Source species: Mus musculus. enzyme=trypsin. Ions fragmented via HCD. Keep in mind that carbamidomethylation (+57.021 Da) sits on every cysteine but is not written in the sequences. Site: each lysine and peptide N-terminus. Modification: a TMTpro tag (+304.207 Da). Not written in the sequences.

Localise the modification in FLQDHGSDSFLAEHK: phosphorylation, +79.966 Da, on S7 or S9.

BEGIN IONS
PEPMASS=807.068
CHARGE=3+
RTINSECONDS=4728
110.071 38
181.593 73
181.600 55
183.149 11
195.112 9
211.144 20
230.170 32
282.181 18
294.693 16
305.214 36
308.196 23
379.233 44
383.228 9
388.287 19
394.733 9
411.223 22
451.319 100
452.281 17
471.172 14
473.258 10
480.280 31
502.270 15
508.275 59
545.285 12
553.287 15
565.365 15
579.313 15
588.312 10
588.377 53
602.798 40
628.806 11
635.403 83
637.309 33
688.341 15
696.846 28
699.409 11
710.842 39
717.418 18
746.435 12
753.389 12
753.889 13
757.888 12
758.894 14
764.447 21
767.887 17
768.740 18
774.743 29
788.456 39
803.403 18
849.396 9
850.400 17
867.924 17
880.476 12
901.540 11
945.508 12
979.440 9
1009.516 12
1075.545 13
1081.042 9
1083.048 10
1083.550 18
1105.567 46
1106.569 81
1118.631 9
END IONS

The modification is placed on S9, which gives FLQDHGSDS[Phospho]FLAEHK. b7++ at 545.285 and b8++ at 602.798 can be matched with the modification on S9, but not with it on S7.

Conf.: confident, 98%
Peak assignments:
immonium H	110.071
y2++	294.693
intact tag	305.214
y4++	394.733
y1	451.319
b1	452.281
b5++	473.258
b7++	545.285
b2	565.365
y2	588.377
b8++	602.798
b9-H3PO4++	637.309
y3-H2O	699.409
b10-H3PO4++	710.842
y3	717.418
y4	788.456
y5	901.540
b5	945.508